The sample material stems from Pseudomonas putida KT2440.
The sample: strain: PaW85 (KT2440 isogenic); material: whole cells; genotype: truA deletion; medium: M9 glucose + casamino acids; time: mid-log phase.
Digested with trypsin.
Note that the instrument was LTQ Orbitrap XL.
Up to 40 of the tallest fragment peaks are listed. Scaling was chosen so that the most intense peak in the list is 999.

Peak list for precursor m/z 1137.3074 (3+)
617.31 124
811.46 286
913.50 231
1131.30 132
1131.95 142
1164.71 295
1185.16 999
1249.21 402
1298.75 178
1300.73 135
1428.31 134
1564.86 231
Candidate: LAEQLSTAVKPLANQPAIAEEAPKKPAAPTQVK (60%); or none of these (40%)
Neutral mass: 3408.900 Da
Identified fragments:
617.31 124 unknown
811.46 286 y8
913.50 231 b9
1131.30 132 precursor-H2O³⁺
1131.95 142 unknown
1164.71 295 y11
1185.16 999 y23²⁺
1249.21 402 y24²⁺
1298.75 178 y25²⁺
1300.73 135 unknown
1428.31 134 y28²⁺
1564.86 231 b15